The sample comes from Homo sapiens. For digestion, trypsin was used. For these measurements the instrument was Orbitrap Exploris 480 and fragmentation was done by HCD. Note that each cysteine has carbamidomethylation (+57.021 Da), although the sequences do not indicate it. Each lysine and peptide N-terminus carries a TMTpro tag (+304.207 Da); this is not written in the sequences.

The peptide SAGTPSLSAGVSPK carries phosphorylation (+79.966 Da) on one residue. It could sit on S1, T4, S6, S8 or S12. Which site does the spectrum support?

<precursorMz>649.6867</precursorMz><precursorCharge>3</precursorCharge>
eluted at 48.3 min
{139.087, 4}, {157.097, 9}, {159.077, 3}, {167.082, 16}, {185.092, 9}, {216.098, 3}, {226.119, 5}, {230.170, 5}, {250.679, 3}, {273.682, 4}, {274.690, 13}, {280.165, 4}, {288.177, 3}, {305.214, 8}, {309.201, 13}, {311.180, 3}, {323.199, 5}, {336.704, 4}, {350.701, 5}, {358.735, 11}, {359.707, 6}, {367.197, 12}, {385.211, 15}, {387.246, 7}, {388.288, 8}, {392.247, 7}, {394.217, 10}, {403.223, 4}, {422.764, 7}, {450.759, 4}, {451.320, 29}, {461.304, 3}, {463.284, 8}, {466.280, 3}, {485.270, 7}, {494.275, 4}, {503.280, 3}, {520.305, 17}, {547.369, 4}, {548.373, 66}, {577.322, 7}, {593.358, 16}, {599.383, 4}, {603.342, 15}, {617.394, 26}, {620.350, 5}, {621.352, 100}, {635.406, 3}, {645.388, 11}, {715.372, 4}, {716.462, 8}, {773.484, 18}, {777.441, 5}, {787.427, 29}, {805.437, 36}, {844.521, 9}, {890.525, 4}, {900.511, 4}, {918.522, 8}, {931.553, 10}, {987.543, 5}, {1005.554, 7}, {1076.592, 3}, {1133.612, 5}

S12 accounts for y3 at 715.372, b8 at 1005.554 and b10 at 1133.612, which S8 cannot do. Placement on S12 fits b6 at 805.437, b7 at 918.522 and b8 at 1005.554; placement on S6 does not. b4 at 621.352, b6 at 805.437 and b7 at 918.522 can be matched with the modification on S12, but not with it on T4. S12 carries the modification: SAGTPSLSAGVS(+79.97)PK.

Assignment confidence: high
Peak annotations:
ion	m/z
y1	451.320
y2	548.373
y2(2+)	274.690
y3	715.372
b1	392.247
b2	463.284
b3	520.305
b4	621.352
b6	805.437
b7	918.522
b8	1005.554
b9	1076.592
b10	1133.612
y3-H3PO4	617.394
y3-H3PO4(2+)	309.201
y4-H3PO4	716.462
y4-H3PO4(2+)	358.735
y5-H3PO4	773.484
y5-H3PO4(2+)	387.246
y6-H3PO4	844.521
y6-H3PO4(2+)	422.764
y7-H3PO4	931.553
y7-H3PO4(2+)	466.280
b4-H2O	603.342
b6-H2O	787.427
b7-H2O	900.511
b8-H2O	987.543
a4	593.358
a6	777.441
a7	890.525
internal GV	157.097
internal GT	159.077
internal PS-H2O	167.082
internal PS	185.092
internal SAG	216.098
internal PSLS	385.211
intact tag	305.214